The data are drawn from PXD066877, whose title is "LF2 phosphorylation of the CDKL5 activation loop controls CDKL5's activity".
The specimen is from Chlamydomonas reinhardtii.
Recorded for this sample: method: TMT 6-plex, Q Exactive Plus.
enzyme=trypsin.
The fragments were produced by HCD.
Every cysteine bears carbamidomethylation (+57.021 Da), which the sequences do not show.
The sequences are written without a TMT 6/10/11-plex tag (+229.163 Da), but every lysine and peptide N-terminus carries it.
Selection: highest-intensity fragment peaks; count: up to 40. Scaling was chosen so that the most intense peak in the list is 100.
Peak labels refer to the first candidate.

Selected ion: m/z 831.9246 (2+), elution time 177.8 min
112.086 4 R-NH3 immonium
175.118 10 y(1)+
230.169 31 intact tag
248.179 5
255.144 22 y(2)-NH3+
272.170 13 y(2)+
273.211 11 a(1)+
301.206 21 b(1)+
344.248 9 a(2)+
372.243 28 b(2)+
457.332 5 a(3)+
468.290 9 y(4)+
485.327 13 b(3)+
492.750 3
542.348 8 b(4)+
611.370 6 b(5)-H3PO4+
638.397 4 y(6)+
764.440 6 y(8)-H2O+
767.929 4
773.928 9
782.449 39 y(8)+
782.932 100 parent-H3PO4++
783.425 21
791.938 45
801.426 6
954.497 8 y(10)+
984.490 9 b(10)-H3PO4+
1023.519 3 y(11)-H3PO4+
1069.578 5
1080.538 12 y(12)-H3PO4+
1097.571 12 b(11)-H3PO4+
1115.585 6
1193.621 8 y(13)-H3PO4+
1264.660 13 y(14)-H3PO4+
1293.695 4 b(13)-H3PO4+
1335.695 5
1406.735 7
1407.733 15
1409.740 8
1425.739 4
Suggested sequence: AALGS[Phospho]GDGSGLPVPR
Confidence: 99%
Modified residues: phosphorylation on S5
Chemical formula: C65[13C]4H117N19[15N]O25P
Monoisotopic mass: 1661.8341 Da
Explained intensity: 74%
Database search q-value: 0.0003
Species: Chlamydomonas reinhardtii
Order taken from the database: G6-D7, G8-S9, G10-L11, P12-V13